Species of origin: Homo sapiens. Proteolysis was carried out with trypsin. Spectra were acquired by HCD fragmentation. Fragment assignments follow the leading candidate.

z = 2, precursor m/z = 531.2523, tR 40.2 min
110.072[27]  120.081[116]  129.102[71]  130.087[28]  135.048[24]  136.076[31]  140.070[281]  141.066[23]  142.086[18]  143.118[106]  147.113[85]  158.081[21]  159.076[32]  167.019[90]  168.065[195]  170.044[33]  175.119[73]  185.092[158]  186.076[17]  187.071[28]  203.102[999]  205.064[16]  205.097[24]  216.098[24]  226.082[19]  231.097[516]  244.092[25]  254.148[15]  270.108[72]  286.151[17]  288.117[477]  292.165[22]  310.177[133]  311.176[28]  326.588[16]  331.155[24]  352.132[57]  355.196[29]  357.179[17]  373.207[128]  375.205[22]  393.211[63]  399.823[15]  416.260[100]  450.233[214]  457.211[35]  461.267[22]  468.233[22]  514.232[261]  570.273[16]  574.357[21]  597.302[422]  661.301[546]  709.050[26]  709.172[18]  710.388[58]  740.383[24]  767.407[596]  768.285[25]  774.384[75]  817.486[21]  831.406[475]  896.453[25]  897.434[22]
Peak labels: y1 = 147.113; y2 = 310.177; y3 = 457.211; y4 = 514.232; y5 = 661.301; y5(2+) = 331.155; y6 = 774.384; y7 = 831.406; b2 = 231.097; b3 = 288.117; y1-H2O = 129.102; y1-NH3 = 130.087; y2-H2O = 292.165; y3-CH4SO = 393.211; y4-CH4SO = 450.233; y5-CH4SO = 597.302; y6-CH4SO = 710.388; y7-CH4SO = 767.407; y8-CH4SO = 896.453; b3-H2O = 270.108; a2 = 203.102; EG-CO internal = 159.076; EG internal = 187.071; GM[+15.9949] internal = 205.064; FG internal = 205.097; FGM[+15.9949] internal = 352.132; GIFG internal = 375.205; imm F = 120.081; imm Y = 136.076
Peptide: TEGIFGM[+15.9949]YK [confident]
Formula: C48H72N10O15S
Calculated mass: 1060.4899 Da
Precursor error: +0.1 ppm
Protein: Solute carrier family 25 member 35 (SLC25A35, Q3KQZ1)
Species: Homo sapiens